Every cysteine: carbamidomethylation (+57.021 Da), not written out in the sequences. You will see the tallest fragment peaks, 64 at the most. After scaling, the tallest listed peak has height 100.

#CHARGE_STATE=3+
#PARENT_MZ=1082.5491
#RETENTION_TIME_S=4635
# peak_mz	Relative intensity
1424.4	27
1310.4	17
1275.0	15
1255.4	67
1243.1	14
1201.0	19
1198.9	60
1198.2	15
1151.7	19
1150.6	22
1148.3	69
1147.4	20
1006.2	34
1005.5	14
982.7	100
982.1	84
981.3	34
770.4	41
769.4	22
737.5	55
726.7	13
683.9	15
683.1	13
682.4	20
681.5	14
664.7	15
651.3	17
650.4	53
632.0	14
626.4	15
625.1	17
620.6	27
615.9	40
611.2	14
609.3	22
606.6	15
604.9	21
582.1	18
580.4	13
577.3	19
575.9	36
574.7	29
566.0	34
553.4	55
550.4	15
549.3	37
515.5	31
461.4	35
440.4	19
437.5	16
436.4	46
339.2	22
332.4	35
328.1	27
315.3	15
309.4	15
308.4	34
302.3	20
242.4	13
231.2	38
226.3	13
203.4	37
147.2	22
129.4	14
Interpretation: VMAPPLQITPQTATVAFDNVHFEYIEGQK at M+1 (confidence 25%); else VMAPPLQITPQTATVAFDN[+0.9840]VHFEYIEGQK (confidence 25%); else VMAPPLQITPQ[+0.9840]TATVAFDNVHFEYIEGQK (confidence 25%); else VMAPPLQ[+0.9840]ITPQTATVAFDNVHFEYIEGQK (confidence 5%)
Neutral mass: 3244.625 Da (M+1 peak)
Peaks accounted for for the first candidate: {"147.2": "y1", "231.2": "b2", "302.3": "b3", "315.3": "y3-NH3", "332.4": "y3", "461.4": "y4", "575.9": "y9++", "609.3": "b6", "682.4": "y11++", "737.5": "y6 or b7", "982.1": "y26+++", "1150.6": "y9", "1151.7": "y9 13C", "1198.2": "y21++"}

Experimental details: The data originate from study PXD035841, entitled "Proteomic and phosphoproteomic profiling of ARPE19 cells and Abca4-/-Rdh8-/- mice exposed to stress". Species in the dataset: Homo sapiens and Mus musculus. Conditions of this sample: genotype: Abca4-/-Rdh8-/- double knockout; material: retina. For digestion, trypsin was used. Tandem mass spectra were obtained on Orbitrap Fusion Lumos by means of HCD fragmentation. Low-resolution MS/MS; allow 0.5 m/z on fragment masses.